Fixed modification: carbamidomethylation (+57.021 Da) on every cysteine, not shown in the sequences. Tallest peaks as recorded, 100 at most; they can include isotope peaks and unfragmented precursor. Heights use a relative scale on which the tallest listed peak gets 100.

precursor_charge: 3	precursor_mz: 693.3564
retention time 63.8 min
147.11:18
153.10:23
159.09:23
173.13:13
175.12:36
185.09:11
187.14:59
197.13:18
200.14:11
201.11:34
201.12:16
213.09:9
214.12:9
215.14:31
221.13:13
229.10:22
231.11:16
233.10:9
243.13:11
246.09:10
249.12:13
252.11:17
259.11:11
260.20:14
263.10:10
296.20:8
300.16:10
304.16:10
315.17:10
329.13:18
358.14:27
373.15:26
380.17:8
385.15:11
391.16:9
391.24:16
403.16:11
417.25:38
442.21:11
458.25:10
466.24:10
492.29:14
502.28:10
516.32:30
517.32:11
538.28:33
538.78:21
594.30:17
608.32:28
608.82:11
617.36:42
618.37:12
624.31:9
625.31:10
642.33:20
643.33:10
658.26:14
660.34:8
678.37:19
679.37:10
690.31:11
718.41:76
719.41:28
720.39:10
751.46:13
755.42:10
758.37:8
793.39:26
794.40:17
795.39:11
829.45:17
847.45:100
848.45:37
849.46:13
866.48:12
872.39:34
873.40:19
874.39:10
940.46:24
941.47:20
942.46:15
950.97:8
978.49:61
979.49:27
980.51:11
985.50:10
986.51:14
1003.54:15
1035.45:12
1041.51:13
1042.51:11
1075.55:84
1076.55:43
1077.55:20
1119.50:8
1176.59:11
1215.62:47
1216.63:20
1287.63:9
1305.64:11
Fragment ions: 175.12 y1+ +R, 304.16 y2+ +E, 417.25 y3+ +L, 516.32 y4+ +V, 617.36 y5+ +T, 718.41 y6+ +T, 847.45 y7+ +E, 978.49 y8+ +M, 1075.55 y9+ +P, 538.28 y9++, 1176.59 y10+ +T, 1305.64 y11+ +E, 215.14 b2+ +LT, 660.34 b6+, 829.45 y7-H2O+, 1287.63 y11-H2O+, 197.13 b2-H2O+, 296.20 b3-H2O+, 642.33 b6-H2O+, 755.42 b7-H2O+, 985.50 b9-H2O+, 187.14 a2+, 173.13 int. TV-CO, 201.11 int. PM-CO, 201.12 int. TV, 214.12 int. VN, 229.10 int. PM, 233.10 int. MT, 243.13 int. IE, 246.09 int. NM, 315.17 int. TVN, 358.14 int. PME, 517.32 y4+ isotope, 538.78 y9++ isotope, 618.37 y5+ isotope, 643.33 b6-H2O+ isotope, 719.41 y6+ isotope, 848.45 y7+ isotope, 849.46 y7+ 2nd isotope, 979.49 y8+ isotope, 1076.55 y9+ isotope, 1077.55 y9+ 2nd isotope
Putative IDs:
  LTVNMTIETPMETTVLER [0.99]
Modifications: none
Chemical formula: C88H152N22O31S2
Theoretical neutral mass: 2077.0435 Da
Matched intensity: 56%
Bond coverage: 13 of 17
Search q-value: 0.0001
Measured neutral mass: 2077.047 Da
Stretches of unproven order: L1-T2, V3-T6

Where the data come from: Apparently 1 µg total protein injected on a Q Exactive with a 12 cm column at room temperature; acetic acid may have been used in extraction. enzyme=trypsin. Fragmentation technique: HCD.